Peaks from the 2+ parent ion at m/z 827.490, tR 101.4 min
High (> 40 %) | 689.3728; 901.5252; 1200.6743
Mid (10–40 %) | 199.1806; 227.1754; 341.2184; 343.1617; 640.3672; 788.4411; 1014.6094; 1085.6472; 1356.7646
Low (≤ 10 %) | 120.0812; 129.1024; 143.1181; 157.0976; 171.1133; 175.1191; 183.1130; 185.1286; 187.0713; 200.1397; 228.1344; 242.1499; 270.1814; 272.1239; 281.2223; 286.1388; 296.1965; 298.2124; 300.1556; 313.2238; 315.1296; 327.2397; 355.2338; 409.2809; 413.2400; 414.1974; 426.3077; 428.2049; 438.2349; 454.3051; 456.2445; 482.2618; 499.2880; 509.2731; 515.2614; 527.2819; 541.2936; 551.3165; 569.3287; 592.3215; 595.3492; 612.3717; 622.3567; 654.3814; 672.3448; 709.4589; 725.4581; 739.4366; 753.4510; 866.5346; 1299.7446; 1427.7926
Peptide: LLAGVDAILVPGGFGVR
Assignment confidence: confident
PTMs: none
Chemical formula: C77H128N20O20
Explained intensity: 86%
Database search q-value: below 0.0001
Species: Myxococcus xanthus
Neutral mass: 1652.965 Da
Order not fixed by the main ion series: G12-V16
Peak annotations: 175.1191: y1 | 592.3215: y6 | 689.3728: y7 | 788.4411: y8 | 901.5252: y9 | 1014.6094: y10 | 1085.6472: y11 | 1200.6743: y12 | 1299.7446: y13 | 1356.7646: y14 | 1427.7926: y15 | 227.1754: b2 | 298.2124: b3 | 355.2338: b4 | 454.3051: b5 | 569.3287: b6 | 640.3672: b7 | 753.4510: b8 | 866.5346: b9 | 672.3448: y7-17 | 551.3165: b6-18 | 622.3567: b7-18 | 199.1806: a2 | 327.2397: a4 | 426.3077: a5 | 612.3717: a7 | 725.4581: a8 | 129.1024: int. GV-28 | 157.0976: int. GV | 185.1286: int. LA | 187.0713: int. DA | 228.1344: int. AGV | 242.1499: int. LAG | 272.1239: int. GVD | 286.1388: int. VDA | 300.1556: int. DAI | 341.2184: int. LAGV | 343.1617: int. AGVD | 413.2400: int. DAIL | 515.2614: int. PGGFGV | 120.0812: immonium F

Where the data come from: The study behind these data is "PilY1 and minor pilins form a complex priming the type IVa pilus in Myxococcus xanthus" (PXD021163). The analysed material came from Myxococcus xanthus DK 1622. Sample conditions: strain: DK1622 derivative. Digestion was done with trypsin. What were the spectra measured on? Q Exactive.